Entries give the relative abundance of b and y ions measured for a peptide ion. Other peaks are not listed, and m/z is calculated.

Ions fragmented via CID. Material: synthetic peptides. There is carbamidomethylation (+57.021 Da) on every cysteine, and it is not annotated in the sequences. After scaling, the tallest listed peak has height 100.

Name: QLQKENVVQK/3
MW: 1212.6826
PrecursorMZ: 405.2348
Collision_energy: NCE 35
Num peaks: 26
147.113 8 y1
187.624 3 y3^2
237.158 4 y4^2
242.150 7 b2
249.655 1 b4^2
275.171 14 y2
294.179 4 y5^2
314.177 2 b5^2
358.701 10 y6^2
370.208 3 b3
371.198 3 b6^2
374.240 100 y3
420.732 6 b7^2
422.748 99 y7^2
470.267 7 b8^2
473.308 14 y4
486.777 33 y8^2
498.303 1 b4
534.296 26 b9^2
543.319 18 y9^2
587.351 6 y5
627.346 1 b5
716.394 2 y6
741.389 1 b6
840.457 1 b7
939.526 1 b8

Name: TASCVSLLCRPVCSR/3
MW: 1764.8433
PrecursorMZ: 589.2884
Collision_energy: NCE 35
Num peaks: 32
173.092 2 b2
175.119 1 y1
260.124 1 b3
261.129 1 y4^2
262.151 1 y2
309.655 1 y5^2
387.706 2 y6^2
420.155 1 b4
422.182 1 y3
467.721 4 y7^2
519.223 2 b5
521.250 1 y4
524.263 8 y8^2
574.781 3 b10^2
580.805 9 y9^2
606.255 1 b6
618.303 4 y5
623.308 1 b11^2
624.321 29 y10^2
672.842 2 b12^2
673.855 12 y11^2
719.339 1 b7
753.871 19 y12^2
774.404 1 y6
796.373 33 b14^2
797.387 100 y13^2
832.423 2 b8
832.905 2 y14^2
934.435 1 y7
992.454 1 b9
1047.519 1 y8
1148.555 1 b10

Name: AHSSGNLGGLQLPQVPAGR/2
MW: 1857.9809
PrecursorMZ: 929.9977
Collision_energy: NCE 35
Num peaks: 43
296.135 2 b3
303.178 1 y3
383.167 3 b4
391.183 1 b9^2
400.230 41 y4
440.189 2 b5
483.280 1 y9^2
499.299 9 y5
511.754 1 b11^2
554.232 3 b6
568.296 1 b12^2
627.357 3 y6
653.385 1 y13^2
667.316 11 b7
710.407 1 y14^2
724.337 100 b8
724.410 100 y7
730.386 2 b15^2
781.359 4 b9
782.434 3 y16^2
814.431 3 b17^2
825.950 8 y17^2
837.494 26 y8
842.942 2 b18^2
894.443 21 b10
894.479 21 y18^2
965.553 14 y9
1022.501 18 b11
1078.637 6 y10
1135.585 78 b12
1135.658 78 y11
1192.680 29 y12
1232.638 1 b13
1305.764 9 y13
1360.697 6 b14
1419.807 3 y14
1459.765 44 b15
1476.828 4 y15
1556.818 1 b16
1563.860 6 y16
1627.855 3 b17
1650.892 10 y17
1684.877 1 b18

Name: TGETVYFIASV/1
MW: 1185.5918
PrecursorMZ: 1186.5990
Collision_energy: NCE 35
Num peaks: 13
389.167 2 b4
389.239 2 y4
488.235 2 b5
536.308 6 y5
651.298 10 b6
699.371 18 y6
798.367 28 b7
798.440 28 y7
899.487 2 y8
911.451 76 b8
982.488 100 b9
1028.530 1 y9
1069.520 64 b10

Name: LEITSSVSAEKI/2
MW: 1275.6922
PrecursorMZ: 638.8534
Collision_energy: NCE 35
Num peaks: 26
243.134 63 b2
260.197 26 y2
323.692 1 y6^2
356.218 21 b3
367.208 1 y7^2
389.239 10 y3
457.266 20 b4
460.277 18 y4
461.248 3 y9^2
517.790 26 y10^2
544.298 8 b5
547.309 56 y5
573.306 19 b11^2
582.311 7 y11^2
631.330 3 b6
646.377 10 y6
730.398 24 b7
733.409 27 y7
817.430 5 b8
820.441 51 y8
888.467 4 b9
921.489 82 y9
1017.510 39 b10
1034.573 100 y10
1145.605 11 b11
1163.615 4 y11

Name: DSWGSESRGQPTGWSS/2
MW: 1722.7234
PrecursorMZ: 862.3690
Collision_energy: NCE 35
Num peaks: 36
379.161 1 y3
389.146 1 b3
436.183 1 y4
446.167 1 b4
481.702 1 b9^2
488.236 1 y9^2
533.199 1 b5
537.230 1 y5
545.731 1 b10^2
594.257 1 b11^2
596.273 1 y11^2
634.283 77 y6
639.789 1 y12^2
662.242 1 b6
668.300 1 y13^2
673.292 2 b13^2
749.274 1 b7
761.339 12 y14^2
762.342 2 y7
766.332 63 b14^2
804.856 1 y15^2
809.848 36 b15^2
819.363 6 y8
905.375 8 b8
962.396 3 b9
975.464 4 y9
1062.496 5 y10
1090.455 100 b10
1187.508 1 b11
1191.539 2 y11
1278.571 1 y12
1288.555 10 b12
1335.592 3 y13
1345.577 5 b13
1521.672 1 y14
1531.656 1 b14

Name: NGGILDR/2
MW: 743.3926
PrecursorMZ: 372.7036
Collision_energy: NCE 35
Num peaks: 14
172.072 8 b2
175.119 2 y1
229.093 17 b3
258.661 1 y4^2
287.171 1 y5^2
290.146 9 y2
315.682 3 y6^2
342.177 46 b4
403.230 100 y3
455.261 2 b5
516.314 12 y4
570.288 1 b6
573.336 13 y5
630.357 5 y6

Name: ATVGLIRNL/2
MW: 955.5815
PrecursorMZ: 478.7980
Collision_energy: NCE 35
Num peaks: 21
173.092 9 b2
246.145 15 y2
258.169 1 y4^2
272.160 2 b3
314.711 1 y5^2
329.182 10 b4
343.221 1 y6^2
356.229 14 b7^2
392.756 87 y7^2
402.246 47 y3
413.251 98 b8^2
442.266 44 b5
443.279 12 y8^2
515.330 100 y4
555.350 15 b6
628.414 24 y5
685.436 75 y6
711.451 36 b7
784.504 32 y7
825.494 23 b8
885.552 1 y8

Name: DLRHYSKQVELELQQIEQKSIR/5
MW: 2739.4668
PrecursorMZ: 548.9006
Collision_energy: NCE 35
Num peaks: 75
168.448 1 y4^3
175.119 3 y1
188.121 1 y3^2
193.113 1 b3^2
211.134 1 y5^3
229.118 2 b2
229.119 2 b5^3
252.169 1 y4^2
254.149 1 y6^3
258.129 1 b6^3
261.643 4 b4^2
288.203 2 y2
316.198 3 y5^2
334.529 1 y8^3
343.174 3 b5^2
343.514 3 b8^3
375.235 12 y3
376.537 5 b9^3
380.719 10 y6^2
385.219 4 b3
386.690 3 b6^2
450.738 6 b7^2
457.925 45 y11^3
495.619 2 y12^3
500.260 48 b12^3
501.291 77 y8^2
503.330 9 y4
514.767 10 b8^2
522.278 16 b4
538.633 36 y13^3
564.301 8 b9^2
565.320 49 y9^2
571.656 15 y14^3
580.641 20 b14^3
614.342 6 y15^3
621.862 90 y10^2
628.823 28 b10^2
631.389 16 y5
657.041 4 y16^3
661.022 6 b16^3
685.342 53 b5
685.365 53 b11^2
686.383 100 y11^2
704.036 3 b17^3
740.406 19 y18^3
742.925 61 y12^2
746.722 1 b18^3
749.886 100 b12^2
760.431 11 y6
772.374 3 b6
789.420 2 b19^3
806.428 22 b13^2
807.446 9 y13^2
818.431 1 b20^3
870.457 7 b14^2
873.515 5 y7
900.469 1 b7
921.010 1 y15^2
934.487 6 b15^2
991.029 1 b16^2
1001.574 2 y8
1028.527 1 b8
1028.573 1 y17^2
1055.550 1 b17^2
1119.579 1 b18^2
1127.596 1 b9
1129.632 1 y9
1178.635 1 y19^2
1183.627 1 b19^2
1242.716 1 y10
1256.638 1 b10
1256.685 1 y20^2
1283.685 1 b21^2
1369.722 1 b11
1371.759 1 y11

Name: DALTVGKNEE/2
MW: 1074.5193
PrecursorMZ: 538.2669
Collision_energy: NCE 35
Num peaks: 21
187.071 7 b2
277.103 2 y2
300.155 18 b3
338.169 1 y6^2
343.198 1 b7^2
388.693 1 y7^2
391.146 4 y3
401.203 33 b4
445.235 12 y8^2
464.740 13 b9^2
480.753 1 y9^2
500.271 29 b5
519.241 7 y4
557.293 4 b6
576.262 100 y5
675.331 43 y6
685.388 4 b7
776.378 57 y7
799.431 6 b8
889.463 6 y8
928.473 33 b9

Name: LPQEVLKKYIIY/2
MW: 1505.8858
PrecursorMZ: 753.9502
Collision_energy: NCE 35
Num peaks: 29
211.144 1 b2
295.165 5 y2
339.203 1 b3
408.249 1 y3
414.255 1 y6^2
468.245 4 b4
468.797 2 b8^2
520.331 1 y8^2
550.329 11 b9^2
567.314 8 b5
571.313 1 y4
584.852 1 y9^2
606.871 59 b10^2
648.882 4 y10^2
663.413 100 b11^2
680.398 7 b6
697.408 20 y11^2
699.408 6 y5
808.493 4 b7
827.503 4 y6
936.588 4 b8
940.587 5 y7
1039.655 3 y8
1099.651 6 b9
1168.698 2 y9
1212.735 11 b10
1296.756 1 y10
1325.819 1 b11
1393.809 1 y11

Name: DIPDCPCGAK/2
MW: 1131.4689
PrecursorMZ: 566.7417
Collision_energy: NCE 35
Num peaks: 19
218.150 1 y2
229.118 2 b2
275.171 1 y3
326.171 1 b3
404.160 1 y7^2
435.202 1 y4
441.198 1 b4
452.686 100 y8^2
509.228 1 y9^2
532.255 1 y5
601.229 1 b5
692.285 1 y6
698.281 1 b6
807.312 1 y7
858.312 1 b7
904.365 11 y8
915.333 1 b8
986.371 1 b9
1017.449 1 y9

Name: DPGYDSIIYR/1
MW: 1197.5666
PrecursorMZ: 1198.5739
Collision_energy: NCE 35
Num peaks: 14
338.182 1 y2
433.172 1 b4
451.266 1 y3
548.199 1 b5
564.350 1 y4
635.231 1 b6
651.382 18 y5
748.315 1 b7
766.409 1 y6
861.399 1 b8
929.473 1 y7
986.494 11 y8
1024.462 1 b9
1083.547 100 y9

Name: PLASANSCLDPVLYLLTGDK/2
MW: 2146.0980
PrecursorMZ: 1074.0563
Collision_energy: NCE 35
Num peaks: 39
319.161 2 y3
369.213 2 b4
420.209 12 y4
440.250 3 b5
533.293 11 y5
554.293 4 b6
617.340 1 y11^2
641.325 3 b7
646.377 19 y6
673.882 1 y12^2
797.413 1 y14^2
801.356 4 b8
809.440 26 y7
854.435 1 y15^2
889.953 1 y16^2
914.440 7 b9
922.524 22 y8
933.469 3 y17^2
968.988 8 y18^2
1021.593 3 y9
1025.530 2 y19^2
1029.467 63 b10
1118.646 100 y10
1126.520 1 b11
1225.588 10 b12
1233.672 47 y11
1338.672 11 b13
1346.757 24 y12
1501.736 7 b14
1506.787 24 y13
1593.819 22 y14
1614.820 6 b15
1707.862 19 y15
1727.904 5 b16
1778.899 6 y16
1828.951 3 b17
1865.931 6 y17
1885.973 1 b18
1936.969 1 y18